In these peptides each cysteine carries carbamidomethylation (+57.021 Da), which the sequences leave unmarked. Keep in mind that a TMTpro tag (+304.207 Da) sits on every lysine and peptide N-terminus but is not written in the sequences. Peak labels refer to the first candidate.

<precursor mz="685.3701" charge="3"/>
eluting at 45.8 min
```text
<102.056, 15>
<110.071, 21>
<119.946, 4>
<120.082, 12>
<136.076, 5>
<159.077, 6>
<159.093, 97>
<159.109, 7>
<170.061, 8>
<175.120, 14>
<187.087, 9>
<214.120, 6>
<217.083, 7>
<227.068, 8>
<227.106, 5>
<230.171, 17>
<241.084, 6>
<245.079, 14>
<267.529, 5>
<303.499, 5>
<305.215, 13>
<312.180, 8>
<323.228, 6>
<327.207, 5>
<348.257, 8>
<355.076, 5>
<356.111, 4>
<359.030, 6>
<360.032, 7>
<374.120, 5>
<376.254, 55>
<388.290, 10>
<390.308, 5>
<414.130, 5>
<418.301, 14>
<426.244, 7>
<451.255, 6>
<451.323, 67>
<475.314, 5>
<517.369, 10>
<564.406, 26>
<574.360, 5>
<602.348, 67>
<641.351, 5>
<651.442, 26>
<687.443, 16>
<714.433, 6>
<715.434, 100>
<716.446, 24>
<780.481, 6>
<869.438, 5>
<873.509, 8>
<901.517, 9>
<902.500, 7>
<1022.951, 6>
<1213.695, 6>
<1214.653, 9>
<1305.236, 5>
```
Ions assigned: y1+ +K at 451.32 | y2+ +L at 564.41 | y3+ +S at 651.44 | y4+ +E at 780.48 | b1+ +A at 376.25 | b3+ +PE at 602.35 | b4+ +L at 715.43 | b5+ +W at 901.52 | a1+ at 348.26 | a3+ at 574.36 | a4+ at 687.44 | ES internal at 217.08 | ED-H2O internal at 227.07 | PE internal at 227.11 | ED internal at 245.08 | EDE-H2O internal at 356.11 | EDE internal at 374.12 | imm E at 102.06 | imm W at 159.09 | cleaved tag at 305.22
Leading candidate: APELWEDEESLK
How sure: 0.99
Alternative assignments: nothing close
Modifications: only the fixed ones | Precursor mass error: +1.0 ppm | Explained intensity: 64% | Bond coverage: 8 of 11 | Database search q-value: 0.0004 | Protein's organism: Mus musculus | Order not shown by the fragments: P2-E3, E6-E8

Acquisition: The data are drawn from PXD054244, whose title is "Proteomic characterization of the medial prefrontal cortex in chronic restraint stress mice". The biological material was derived from Mus musculus. Recorded for this sample: material: medial prefrontal cortex. Digested with trypsin. The instrument in this experiment was Orbitrap Fusion Lumos.